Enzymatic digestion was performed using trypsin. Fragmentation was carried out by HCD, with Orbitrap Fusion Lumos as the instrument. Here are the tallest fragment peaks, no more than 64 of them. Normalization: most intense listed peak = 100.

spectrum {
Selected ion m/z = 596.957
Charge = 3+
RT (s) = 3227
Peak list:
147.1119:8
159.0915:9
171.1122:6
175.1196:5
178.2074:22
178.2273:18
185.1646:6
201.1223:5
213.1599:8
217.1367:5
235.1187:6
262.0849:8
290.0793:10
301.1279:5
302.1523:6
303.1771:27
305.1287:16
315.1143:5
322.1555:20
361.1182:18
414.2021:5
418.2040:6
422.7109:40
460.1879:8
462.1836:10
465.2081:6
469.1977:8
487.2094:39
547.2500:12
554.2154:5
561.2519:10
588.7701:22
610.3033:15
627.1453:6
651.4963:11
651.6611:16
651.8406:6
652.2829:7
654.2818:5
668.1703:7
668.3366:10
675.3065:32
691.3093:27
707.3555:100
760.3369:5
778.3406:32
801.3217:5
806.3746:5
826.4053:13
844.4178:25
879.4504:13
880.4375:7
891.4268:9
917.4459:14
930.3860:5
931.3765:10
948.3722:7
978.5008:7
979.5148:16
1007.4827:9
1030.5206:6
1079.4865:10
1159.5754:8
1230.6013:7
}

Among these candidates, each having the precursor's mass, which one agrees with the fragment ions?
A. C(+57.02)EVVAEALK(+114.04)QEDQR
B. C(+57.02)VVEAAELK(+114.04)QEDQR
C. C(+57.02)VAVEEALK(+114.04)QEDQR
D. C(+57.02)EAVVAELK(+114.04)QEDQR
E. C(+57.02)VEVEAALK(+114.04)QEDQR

D

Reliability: 99%
Labelled peaks:
y1	175.1196
a2	262.0849
b2	290.0793
y2	303.1771
b3	361.1182
y3	418.2040
b4	460.1879
y4	547.2500
y5	675.3065
y6	917.4459
y7	1030.5206
y8	1159.5754
y9	1230.6013
Another precursor seems to contribute: WYHPGC(+57.02)FVK (2+, m/z 597.28): y1 147.1119, b3 487.2094, y5 610.3033, y6 707.3555, y7 844.4178, y8 1007.4827